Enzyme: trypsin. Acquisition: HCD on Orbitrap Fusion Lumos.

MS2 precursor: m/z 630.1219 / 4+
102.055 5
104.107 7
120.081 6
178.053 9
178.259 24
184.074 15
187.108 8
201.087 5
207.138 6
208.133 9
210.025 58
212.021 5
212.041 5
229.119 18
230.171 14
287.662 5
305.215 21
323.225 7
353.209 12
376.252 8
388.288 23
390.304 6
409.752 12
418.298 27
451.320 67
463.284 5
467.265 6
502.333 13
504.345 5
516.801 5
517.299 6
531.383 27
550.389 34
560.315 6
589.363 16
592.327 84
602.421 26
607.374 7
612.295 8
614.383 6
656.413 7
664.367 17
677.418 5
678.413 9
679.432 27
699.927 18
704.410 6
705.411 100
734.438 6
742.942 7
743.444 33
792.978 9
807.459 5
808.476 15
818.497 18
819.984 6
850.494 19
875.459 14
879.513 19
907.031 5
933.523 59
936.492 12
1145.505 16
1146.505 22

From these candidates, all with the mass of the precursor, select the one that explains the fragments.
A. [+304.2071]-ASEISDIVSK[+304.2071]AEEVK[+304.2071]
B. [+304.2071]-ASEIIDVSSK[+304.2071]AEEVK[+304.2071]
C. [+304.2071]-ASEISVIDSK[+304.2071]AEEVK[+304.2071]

Candidate B. b and y ion matches: 13 for A, 18 for B and 13 for C.

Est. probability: 0.99
Peak labels: 451.320 [y_1], 550.389 [y_2], 679.432 [y_3], 808.476 [y_4], 879.513 [y_5], 656.413 [y_6²⁺], 699.927 [y_7²⁺], 743.444 [y_8²⁺], 792.978 [y_9²⁺], 850.494 [y_10²⁺], 907.031 [y_11²⁺], 376.252 [b_1], 463.284 [b_2], 592.327 [b_3], 705.411 [b_4], 818.497 [b_5], 933.523 [b_6], 819.984 [b_10²⁺], 734.438 [y_8-H2O²⁺], 677.418 [a_4], 187.108 [int(VS)], 201.087 [int(AE)], 229.119 [int(ID)], 504.345 [int(K[+304.2071]A)], 589.363 [int(SSK[+304.2071]-H2O)], 607.374 [int(SSK[+304.2071])], 678.413 [int(SSK[+304.2071]A)], 102.055 [imm(E)], 305.215 [whole tag]